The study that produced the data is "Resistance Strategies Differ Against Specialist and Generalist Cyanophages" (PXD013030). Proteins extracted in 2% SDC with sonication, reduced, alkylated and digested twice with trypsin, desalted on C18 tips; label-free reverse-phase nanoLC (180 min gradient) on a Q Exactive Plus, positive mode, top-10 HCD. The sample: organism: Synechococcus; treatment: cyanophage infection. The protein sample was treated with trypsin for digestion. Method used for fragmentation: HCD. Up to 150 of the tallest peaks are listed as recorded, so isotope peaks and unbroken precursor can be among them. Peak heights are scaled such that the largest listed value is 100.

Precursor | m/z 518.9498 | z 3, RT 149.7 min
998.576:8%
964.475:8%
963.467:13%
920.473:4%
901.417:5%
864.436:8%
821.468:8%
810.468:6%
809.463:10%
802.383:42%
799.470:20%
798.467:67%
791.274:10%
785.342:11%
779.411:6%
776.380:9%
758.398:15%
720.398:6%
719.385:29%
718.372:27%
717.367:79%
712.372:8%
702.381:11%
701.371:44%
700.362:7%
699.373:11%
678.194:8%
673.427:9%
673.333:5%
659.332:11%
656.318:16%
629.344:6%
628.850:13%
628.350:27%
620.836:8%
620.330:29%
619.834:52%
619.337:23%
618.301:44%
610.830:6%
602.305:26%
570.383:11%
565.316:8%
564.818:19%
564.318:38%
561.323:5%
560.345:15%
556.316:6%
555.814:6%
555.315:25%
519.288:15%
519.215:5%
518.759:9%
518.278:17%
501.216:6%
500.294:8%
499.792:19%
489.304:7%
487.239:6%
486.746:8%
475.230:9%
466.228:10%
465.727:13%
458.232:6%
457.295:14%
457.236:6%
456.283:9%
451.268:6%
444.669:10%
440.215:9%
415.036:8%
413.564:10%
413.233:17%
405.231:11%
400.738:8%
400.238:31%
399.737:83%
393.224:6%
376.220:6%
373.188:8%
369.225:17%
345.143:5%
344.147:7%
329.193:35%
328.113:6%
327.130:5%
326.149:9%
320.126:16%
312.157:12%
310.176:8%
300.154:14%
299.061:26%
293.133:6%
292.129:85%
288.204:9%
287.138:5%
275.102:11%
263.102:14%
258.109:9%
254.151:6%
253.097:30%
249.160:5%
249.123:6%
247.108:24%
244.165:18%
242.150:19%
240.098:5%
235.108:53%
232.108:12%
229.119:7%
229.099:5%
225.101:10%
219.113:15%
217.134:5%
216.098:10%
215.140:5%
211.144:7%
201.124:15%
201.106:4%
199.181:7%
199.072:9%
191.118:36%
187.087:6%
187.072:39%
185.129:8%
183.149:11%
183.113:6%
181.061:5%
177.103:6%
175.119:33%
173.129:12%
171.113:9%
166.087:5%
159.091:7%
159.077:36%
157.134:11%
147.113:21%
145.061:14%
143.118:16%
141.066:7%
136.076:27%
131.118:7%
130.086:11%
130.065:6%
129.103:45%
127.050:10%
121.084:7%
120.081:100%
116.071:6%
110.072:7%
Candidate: DALQESLPMLKPGR (prob. 99%)
Modified residues: none | Formula: C67H115N19O21S | Calculated monoisotopic mass: 1553.8236 Da | Matched intensity: 30% | Observed mass: 1553.828 Da
Labelled peaks:
m/z 159.077: a2+
m/z 175.119: y1+
m/z 187.072: b2+
m/z 300.154: b3+
m/z 327.130: int. QES-H2O
m/z 329.193: y3+
m/z 345.143: int. QES
m/z 399.737: y7++
m/z 400.238: y7++ 13C
m/z 400.738: y7++ 13C2
m/z 456.283: y8++
m/z 457.295: y4+
m/z 499.792: y9++
m/z 500.294: y9++ 13C
m/z 555.315: y10-H2O++
m/z 555.814: y10-H2O++ 13C
m/z 556.316: y10-H2O++ 13C2
m/z 564.318: y10++
m/z 564.818: y10++ 13C
m/z 565.316: y10++ 13C2
m/z 570.383: y5+
m/z 619.337: y11-H2O++
m/z 619.834: y11-NH3++
m/z 620.330: y11-NH3++ 13C
m/z 620.836: y11-NH3++ 13C2
m/z 628.350: y11++
m/z 628.850: y11++ 13C
m/z 720.398: y13++
m/z 798.467: y7+
m/z 799.470: y7+ 13C
m/z 998.576: y9+